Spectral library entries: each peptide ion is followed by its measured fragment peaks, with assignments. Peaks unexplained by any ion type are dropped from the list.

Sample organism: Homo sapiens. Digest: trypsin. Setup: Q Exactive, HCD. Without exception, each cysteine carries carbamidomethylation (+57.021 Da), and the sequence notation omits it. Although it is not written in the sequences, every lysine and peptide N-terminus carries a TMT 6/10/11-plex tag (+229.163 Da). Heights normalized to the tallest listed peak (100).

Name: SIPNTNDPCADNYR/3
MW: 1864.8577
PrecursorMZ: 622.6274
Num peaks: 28
112.087 7 immonium R-NH3
133.043 21 immonium C(cam)
136.076 9 immonium Y
158.093 12 y(1)-NH3
175.119 48 y(1)
212.103 10 int(PN)
216.099 4 int(NT)
230.096 8 int(PC-CO)
230.171 58 intact tag
258.090 11 int(PC)
289.209 8 a(1)
317.203 50 b(1)
338.182 6 y(2)
402.293 32 a(2)
412.277 9 b(2)-H2O
430.288 100 b(2)
435.199 5 y(3)-NH3
444.154 7 int(DPCA)
448.190 7 y(7)^2
452.226 31 y(3)
567.252 12 y(4)
624.355 13 b(4)-NH3
638.290 30 y(5)
641.383 28 b(4)
798.322 37 y(6)
895.374 57 y(7)
954.479 5 b(7)-NH3
971.504 6 b(7)
Reliability: 99%

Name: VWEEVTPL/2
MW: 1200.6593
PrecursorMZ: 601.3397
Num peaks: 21
102.055 12 immonium E
159.092 19 immonium W
171.113 5 int(TP-CO)
181.097 1 int(TP-H2O)
183.113 2 int(VT-H2O)
199.108 9 int(TP)
201.124 5 int(VT)
229.118 2 int(EV)
229.155 100 y(2)
301.244 10 a(1)
329.239 25 b(1)
330.203 5 y(3)
515.319 14 b(2)
616.368 7 a(3)
644.362 29 b(3)
745.410 15 a(4)
773.405 72 b(4)
844.480 9 a(5)
872.474 21 b(5)
955.506 6 b(6)-H2O
973.523 6 b(6)
Reliability: 98%

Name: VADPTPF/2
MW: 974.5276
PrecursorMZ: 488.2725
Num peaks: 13
120.081 13 immonium F
166.087 3 y(1)
230.171 33 intact tag
263.140 70 y(2)
301.244 20 a(1)
329.239 29 b(1)
372.281 3 a(2)
400.276 18 b(2)
515.304 100 b(3)
612.357 14 b(4)
685.409 11 a(5)
695.395 5 b(5)-H2O
713.403 10 b(5)
Reliability: 98%

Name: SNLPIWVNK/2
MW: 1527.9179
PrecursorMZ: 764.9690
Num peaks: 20
159.092 6 immonium W
230.171 100 intact tag
289.209 5 a(1)
317.202 11 b(1)
376.277 60 y(1)
397.224 5 int(PIW)
403.252 6 a(2)
431.246 31 b(2)
490.320 18 y(2)
516.336 25 a(3)
544.331 27 b(3)
641.380 7 b(4)
726.474 4 a(5)
754.470 12 b(5)
756.460 6 precursor-NH3^2
775.468 14 y(4)
912.555 4 a(6)
940.547 7 b(6)
985.606 22 y(6)
1039.611 4 b(7)
Reliability: 99%